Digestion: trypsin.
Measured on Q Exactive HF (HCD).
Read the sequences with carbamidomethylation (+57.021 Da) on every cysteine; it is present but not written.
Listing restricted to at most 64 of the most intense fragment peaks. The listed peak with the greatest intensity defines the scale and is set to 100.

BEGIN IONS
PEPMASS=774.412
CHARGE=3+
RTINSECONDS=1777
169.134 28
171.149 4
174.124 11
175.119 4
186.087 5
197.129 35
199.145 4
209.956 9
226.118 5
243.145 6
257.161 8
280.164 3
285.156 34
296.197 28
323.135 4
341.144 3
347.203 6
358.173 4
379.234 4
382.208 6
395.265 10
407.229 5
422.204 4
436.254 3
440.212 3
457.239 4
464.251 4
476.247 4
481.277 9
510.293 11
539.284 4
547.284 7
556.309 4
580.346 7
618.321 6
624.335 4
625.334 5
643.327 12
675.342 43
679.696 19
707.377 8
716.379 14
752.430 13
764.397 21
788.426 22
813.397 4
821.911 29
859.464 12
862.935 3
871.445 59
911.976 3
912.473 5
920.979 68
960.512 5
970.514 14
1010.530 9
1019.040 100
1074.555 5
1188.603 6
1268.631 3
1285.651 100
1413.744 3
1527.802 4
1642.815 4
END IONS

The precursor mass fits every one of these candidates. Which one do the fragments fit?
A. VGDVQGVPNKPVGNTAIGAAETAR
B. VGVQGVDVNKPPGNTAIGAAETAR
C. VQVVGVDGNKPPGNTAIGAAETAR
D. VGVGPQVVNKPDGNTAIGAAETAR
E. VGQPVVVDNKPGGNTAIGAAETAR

E, namely VGQPVVVDNKPGGNTAIGAAETAR. In terms of matched b and y ions, the counts are 12 for A, 11 for B, 11 for C, 11 for D and 27 for E.

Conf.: 0.99
What each peak is: 175.119 is y1 | 347.203 is y3 | 476.247 is y4 | 547.284 is y5 | 618.321 is y6 | 675.342 is y7 | 788.426 is y8 | 859.464 is y9 | 960.512 is y10 | 1074.555 is y11 | 1188.603 is y13 | 1285.651 is y14 | 643.327 is y14^2+ | 1413.744 is y15 | 707.377 is y15^2+ | 764.397 is y16^2+ | 1642.815 is y17 | 821.911 is y17^2+ | 871.445 is y18^2+ | 920.979 is y19^2+ | 970.514 is y20^2+ | 1019.040 is y21^2+ | 679.696 is y21^3+ | 285.156 is b3 | 382.208 is b4 | 481.277 is b5 | 580.346 is b6 | 624.335 is b13^2+ | 1268.631 is y14-17 | 813.397 is y17-17^2+ | 862.935 is y18-17^2+ | 911.976 is y19-18^2+ | 912.473 is y19-17^2+ | 1010.530 is y21-17^2+ | 464.251 is b5-17 | 257.161 is a3 | 169.134 is int(PV-28) | 171.149 is int(VV-28) | 186.087 is int(GQ) | 197.129 is int(PV) | 199.145 is int(VV) | 226.118 is int(QP) | 243.145 is int(NK) | 296.197 is int(PVV) | 358.173 is int(DNK) | 395.265 is int(PVVV) | 457.239 is int(VDNK) | 510.293 is int(PVVVD)